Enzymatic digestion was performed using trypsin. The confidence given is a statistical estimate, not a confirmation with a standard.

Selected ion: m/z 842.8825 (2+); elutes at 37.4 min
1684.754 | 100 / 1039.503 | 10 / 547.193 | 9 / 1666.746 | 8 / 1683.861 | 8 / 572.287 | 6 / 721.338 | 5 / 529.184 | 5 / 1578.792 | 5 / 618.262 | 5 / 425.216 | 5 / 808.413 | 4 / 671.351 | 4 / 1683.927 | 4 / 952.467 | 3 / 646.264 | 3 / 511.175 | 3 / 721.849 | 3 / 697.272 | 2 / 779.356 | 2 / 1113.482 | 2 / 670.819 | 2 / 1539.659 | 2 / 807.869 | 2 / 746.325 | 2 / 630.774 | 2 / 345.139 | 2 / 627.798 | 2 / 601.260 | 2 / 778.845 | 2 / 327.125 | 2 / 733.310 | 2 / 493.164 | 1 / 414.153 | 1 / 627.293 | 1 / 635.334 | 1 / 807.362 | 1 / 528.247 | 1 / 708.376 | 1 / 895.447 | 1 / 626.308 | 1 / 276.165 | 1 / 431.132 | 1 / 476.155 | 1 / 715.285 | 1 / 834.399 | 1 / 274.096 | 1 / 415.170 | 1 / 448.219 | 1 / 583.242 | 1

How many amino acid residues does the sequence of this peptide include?
Peptide length = 16 residues.

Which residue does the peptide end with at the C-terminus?
The residue is lysine (K).

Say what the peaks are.
parent 1684.754
y9 1039.503
b6 547.193
y4 572.287
y13 2+ 721.338
b6-H2O 529.184
y3 425.216
y6 808.413
y5 671.351
y8 952.467
b7 646.264
b12 1113.482
y12 2+ 670.819
y14-NH3 1539.659
y15 2+ M+1 807.869
b13 2+ 630.774
b4 345.139
y11 2+ M+1 627.798
y14 2+ 778.845
b4-H2O 327.125
b8 733.310
b5-H2O 414.153
y11 2+ 627.293
y15 2+ 807.362
y7 895.447
b8-H2O 715.285

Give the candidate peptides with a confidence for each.
AGDTSDVSGSHVFMFK [very high, 99%]

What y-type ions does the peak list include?
y3, y4, y5, y6, y7, y8, y9, y11, y12, y13, y14 and y15.